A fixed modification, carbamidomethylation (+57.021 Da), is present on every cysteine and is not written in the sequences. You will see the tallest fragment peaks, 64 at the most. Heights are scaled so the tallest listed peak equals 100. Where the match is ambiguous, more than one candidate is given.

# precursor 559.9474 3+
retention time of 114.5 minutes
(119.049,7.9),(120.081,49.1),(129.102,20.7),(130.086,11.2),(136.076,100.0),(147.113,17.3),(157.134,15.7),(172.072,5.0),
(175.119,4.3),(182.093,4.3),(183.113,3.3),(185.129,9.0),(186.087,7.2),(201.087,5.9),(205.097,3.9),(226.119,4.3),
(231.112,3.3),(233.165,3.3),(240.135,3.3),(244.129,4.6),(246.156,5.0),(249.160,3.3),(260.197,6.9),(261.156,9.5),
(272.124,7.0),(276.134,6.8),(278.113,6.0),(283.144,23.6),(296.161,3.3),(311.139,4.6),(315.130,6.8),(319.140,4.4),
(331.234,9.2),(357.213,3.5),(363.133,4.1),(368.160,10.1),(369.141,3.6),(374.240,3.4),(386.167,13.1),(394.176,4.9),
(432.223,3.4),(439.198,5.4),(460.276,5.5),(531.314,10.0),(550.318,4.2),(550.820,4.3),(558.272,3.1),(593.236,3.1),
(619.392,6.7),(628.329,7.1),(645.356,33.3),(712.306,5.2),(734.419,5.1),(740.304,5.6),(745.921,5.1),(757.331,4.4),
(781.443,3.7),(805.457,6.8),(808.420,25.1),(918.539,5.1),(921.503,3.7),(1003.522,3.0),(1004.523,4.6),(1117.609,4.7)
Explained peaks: 147.113: y1, 260.197: y2, 331.234: y3, 460.276: y4, 531.314: y5, 645.356: y6, 808.420: y7, 921.503: y8, 311.139: b2, 368.160: b3, 439.198: b4, 757.331: b7, 129.102: y1-H2O, 130.086: y1-NH3, 628.329: y6-NH3, 740.304: b7-NH3, 283.144: a2, 157.134: int(AI-CO), 172.072: int(GN), 185.129: int(AI), 186.087: int(NA), 201.087: int(AE), 205.097: int(FG), 272.124: int(AEA), 276.134: int(FGA), 278.113: int(YN), 315.130: int(NAE), 319.140: int(FGN), 386.167: int(NAEA), 432.223: int(FGNL), 120.081: immonium F, 136.076: immonium Y
Top candidate: YFGAFGNLYNAEAIK (confident)
Modifications: none
Theoretical neutral mass: 1676.8199 Da
Share of listed intensity explained: 76%
Bond coverage: 11 of 14
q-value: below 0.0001
Organism: Dicentrarchus labrax
Precursor neutral mass: 1676.820 Da
Order not shown by the fragments: Y1-F2, F5-N7

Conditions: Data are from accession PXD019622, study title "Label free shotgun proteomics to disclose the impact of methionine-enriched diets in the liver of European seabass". Sample organism: Dicentrarchus labrax. Sample details: material: liver; time: 85 days of feeding. Protease for the digest: trypsin. For these measurements the instrument was Q Exactive.